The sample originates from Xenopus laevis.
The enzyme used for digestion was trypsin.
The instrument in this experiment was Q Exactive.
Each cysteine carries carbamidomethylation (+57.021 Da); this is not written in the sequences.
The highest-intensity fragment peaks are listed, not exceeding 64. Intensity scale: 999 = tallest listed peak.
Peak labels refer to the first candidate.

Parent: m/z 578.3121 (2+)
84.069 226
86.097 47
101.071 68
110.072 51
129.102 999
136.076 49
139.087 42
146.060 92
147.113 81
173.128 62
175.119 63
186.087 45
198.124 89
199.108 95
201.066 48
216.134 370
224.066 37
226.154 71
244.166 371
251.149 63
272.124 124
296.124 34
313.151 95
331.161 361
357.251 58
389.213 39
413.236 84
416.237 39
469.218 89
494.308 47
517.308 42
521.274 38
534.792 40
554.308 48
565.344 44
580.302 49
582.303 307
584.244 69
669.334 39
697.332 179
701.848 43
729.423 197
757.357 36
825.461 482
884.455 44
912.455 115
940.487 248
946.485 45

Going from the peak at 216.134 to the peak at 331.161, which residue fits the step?
The difference is 115.027, which corresponds to aspartate (D), residue mass 115.027.

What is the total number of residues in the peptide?
Its length is 10 residues.

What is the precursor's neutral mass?
The neutral mass is 1154.610 Da, from (m/z − 1.00728) × 2.

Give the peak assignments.
y(1) (147.113), y(2) (244.166), y(3) (357.251), y(4) (494.308), y(5) (565.344), y(7) (825.461), y(7) 2+ (413.236), y(8) (940.487), y(9) 2+ (534.792), b(2) (216.134), b(3) (331.161), b(8) (912.455), y(1)-H2O (129.102), y(2)-H2O (226.154), b(2)-H2O (198.124), b(2)-NH3 (199.108), b(3)-H2O (313.151), int(HL) (251.149), int(PYAH) (469.218), int(PYAHL) (582.303), imm(L/I) (86.097), imm(H) (110.072), imm(Y) (136.076)

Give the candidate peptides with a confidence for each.
1. SKDPYAHLPK (0.99)

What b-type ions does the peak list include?
b2, b3 and b8.

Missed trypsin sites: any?
Uncut after K2; total 1.

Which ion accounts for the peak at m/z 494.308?
The signal at m/z 494.308 corresponds to y(4), namely the last 4 residues (HLPK), charge 1+.